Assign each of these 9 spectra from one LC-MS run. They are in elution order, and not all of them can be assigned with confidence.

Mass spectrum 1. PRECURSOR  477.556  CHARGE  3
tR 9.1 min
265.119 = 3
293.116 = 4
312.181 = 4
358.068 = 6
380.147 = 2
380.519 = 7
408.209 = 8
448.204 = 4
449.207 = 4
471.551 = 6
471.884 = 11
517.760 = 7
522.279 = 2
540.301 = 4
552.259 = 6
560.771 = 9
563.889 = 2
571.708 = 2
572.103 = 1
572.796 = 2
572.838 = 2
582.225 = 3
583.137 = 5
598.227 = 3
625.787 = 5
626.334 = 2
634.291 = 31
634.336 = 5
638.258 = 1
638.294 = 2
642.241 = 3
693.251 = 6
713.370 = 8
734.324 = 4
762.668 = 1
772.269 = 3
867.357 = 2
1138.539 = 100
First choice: unknown

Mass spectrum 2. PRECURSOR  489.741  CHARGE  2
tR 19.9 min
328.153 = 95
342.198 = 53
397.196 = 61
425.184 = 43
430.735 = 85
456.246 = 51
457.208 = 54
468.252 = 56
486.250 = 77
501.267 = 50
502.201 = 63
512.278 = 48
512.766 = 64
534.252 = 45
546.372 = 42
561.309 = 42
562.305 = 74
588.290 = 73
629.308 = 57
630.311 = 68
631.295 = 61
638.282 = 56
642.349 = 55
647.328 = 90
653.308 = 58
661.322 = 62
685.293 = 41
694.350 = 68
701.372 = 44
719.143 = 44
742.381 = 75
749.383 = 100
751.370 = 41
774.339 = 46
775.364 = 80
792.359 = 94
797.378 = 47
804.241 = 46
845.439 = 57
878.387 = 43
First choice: no confident match

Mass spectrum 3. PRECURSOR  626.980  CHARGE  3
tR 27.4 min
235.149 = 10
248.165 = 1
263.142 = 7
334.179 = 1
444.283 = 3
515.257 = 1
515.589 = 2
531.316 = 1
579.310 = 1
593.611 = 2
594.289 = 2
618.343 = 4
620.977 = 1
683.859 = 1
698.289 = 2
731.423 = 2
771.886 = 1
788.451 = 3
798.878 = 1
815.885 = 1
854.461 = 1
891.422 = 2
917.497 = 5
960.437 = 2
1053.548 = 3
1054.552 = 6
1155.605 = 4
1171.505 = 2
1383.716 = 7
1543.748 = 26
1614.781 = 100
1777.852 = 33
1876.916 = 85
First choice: not identified
A peptide near this m/z would explain some peaks: VYAC[Carbamidomethyl]EVTHQGLSSPVTK, 3+, precursor 625.98. Ions: b3 (334.18), y4 (444.28), y5 (531.32), y6 (618.34), y8 (788.45)

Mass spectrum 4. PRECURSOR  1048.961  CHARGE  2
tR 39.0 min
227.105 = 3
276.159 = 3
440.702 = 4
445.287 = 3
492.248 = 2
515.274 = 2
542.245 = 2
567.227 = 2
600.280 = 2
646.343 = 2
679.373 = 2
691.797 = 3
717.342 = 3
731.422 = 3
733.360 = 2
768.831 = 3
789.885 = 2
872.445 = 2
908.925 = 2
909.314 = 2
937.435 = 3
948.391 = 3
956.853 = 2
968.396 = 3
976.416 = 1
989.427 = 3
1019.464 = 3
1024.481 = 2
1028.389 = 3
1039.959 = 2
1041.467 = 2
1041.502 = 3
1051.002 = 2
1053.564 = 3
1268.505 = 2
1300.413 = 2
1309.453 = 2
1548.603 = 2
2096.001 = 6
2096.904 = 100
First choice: unknown

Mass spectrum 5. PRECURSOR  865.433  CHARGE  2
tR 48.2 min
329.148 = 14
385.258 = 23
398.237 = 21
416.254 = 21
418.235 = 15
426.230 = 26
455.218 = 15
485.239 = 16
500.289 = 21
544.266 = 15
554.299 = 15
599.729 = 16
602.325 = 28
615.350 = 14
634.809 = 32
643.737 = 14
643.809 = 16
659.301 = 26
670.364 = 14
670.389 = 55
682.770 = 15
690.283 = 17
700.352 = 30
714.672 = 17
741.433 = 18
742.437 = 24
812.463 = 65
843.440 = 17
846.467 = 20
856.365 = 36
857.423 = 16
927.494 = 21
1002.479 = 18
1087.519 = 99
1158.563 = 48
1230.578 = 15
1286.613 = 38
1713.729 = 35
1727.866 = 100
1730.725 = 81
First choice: GSSVLQAC[Carbamidomethyl]DAAGIDIPR, 99%
Monoisotopic mass: 1728.8465 Da | Stretches of unproven order: G1-V4, G12-I13, I15-R17
Fragment assignments: y3 (385.26), y4 (500.29), y6 (670.39), y7 (741.43), y8 (812.46), y9 (927.49), y10 (1087.52), y10(2+) (544.27), y11 (1158.56), y12 (1286.61), y12(2+) (643.81), y13(2+) (700.35), b13 (1230.58), y12-H2O(2+) (634.81), b5-H2O (426.23), b6-H2O (554.30)

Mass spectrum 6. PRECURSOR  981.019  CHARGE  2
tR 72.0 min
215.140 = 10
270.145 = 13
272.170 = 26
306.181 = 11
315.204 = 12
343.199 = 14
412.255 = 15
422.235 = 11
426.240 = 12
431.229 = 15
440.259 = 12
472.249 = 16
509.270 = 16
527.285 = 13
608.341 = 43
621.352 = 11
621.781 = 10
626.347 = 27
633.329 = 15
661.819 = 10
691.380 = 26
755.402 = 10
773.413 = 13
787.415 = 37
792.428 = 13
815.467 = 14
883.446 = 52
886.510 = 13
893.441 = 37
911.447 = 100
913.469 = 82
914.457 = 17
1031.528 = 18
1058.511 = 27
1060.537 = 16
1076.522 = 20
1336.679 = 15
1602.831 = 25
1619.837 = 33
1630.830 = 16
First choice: not identified

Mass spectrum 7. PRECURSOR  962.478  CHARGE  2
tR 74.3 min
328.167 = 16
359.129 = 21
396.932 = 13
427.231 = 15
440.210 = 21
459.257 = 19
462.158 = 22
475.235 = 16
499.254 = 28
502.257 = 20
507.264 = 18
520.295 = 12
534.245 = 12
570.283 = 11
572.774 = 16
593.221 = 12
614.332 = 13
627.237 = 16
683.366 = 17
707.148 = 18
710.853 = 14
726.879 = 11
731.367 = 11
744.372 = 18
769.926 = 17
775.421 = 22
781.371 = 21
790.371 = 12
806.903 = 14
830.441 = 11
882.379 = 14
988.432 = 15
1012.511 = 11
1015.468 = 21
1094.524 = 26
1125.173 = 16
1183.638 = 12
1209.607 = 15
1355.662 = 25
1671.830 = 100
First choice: ADQALAFLAGANSIFDGDK, 60%
Fragment assignments: y7 (781.37), y11 (1094.52), b5 (499.25), b6 (570.28), b8 (830.44), b11-NH3 (1012.51)

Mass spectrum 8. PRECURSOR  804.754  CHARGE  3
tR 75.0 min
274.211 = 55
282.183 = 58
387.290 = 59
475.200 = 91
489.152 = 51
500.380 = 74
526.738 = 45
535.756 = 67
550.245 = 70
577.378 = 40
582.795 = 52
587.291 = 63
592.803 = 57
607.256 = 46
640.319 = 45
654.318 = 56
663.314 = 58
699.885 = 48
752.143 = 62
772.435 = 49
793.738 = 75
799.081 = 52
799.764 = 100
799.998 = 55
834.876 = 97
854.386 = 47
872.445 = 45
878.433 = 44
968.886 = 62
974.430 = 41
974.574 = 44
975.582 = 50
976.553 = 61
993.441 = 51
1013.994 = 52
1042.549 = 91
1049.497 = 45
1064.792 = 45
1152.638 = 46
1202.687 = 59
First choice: unknown

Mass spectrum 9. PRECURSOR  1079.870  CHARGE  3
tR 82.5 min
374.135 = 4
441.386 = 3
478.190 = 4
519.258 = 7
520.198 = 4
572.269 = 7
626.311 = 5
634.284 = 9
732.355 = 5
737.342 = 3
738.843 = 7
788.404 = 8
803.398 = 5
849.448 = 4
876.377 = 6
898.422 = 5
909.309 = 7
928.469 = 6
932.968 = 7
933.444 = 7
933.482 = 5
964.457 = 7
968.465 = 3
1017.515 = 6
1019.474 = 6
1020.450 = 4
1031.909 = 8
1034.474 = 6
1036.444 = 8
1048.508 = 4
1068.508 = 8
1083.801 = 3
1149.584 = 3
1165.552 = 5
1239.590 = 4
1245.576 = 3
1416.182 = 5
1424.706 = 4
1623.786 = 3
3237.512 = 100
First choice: no reliable match

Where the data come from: Species of origin: Chlamydomonas reinhardtii. Sample details: material: purified mitochondria; extract: immunoprecipitation eluate. Protease: trypsin. Data were collected on Q Exactive.